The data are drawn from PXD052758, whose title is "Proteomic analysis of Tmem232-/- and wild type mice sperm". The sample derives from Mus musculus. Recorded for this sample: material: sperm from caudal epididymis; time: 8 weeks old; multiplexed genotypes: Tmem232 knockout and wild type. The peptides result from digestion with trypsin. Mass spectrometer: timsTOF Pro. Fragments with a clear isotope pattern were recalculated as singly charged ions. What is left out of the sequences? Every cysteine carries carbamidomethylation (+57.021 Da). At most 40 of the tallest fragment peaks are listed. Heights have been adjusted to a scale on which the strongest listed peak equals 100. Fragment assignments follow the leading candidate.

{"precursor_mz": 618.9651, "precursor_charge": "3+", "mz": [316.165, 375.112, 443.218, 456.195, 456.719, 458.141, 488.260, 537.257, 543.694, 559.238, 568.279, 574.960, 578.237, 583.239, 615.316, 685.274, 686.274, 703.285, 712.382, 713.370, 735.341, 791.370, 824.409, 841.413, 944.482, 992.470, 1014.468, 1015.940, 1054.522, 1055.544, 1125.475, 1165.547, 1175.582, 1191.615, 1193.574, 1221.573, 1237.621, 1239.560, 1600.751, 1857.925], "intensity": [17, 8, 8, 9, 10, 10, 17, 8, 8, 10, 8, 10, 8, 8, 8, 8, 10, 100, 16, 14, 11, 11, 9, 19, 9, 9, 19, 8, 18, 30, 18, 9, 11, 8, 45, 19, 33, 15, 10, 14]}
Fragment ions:
712.382,y5
841.413,y6 +E
1055.544,y8 +LT
559.238,b5
703.285,b7 +SG
1014.468,b10 +PLT
316.165,y2-NH3
1191.615,y10-H2O
685.274,b7-H2O
1239.560,b12-NH3
375.112,int(DDSG)
Call: KEADDSGPLTELEHWK - very likely
Mods: none | Calculated mass: 1853.8796 Da | Intensity explained: 40% | Cleavages seen: 5 of 15 | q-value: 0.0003 | From protein: Dynein axonemal heavy chain 8 (Dnah8, Q91XQ0) | Precursor neutral mass: 1853.873 Da | Residues whose order the peaks leave open: K1-D5, S6-G7, L9-T10, L12-K16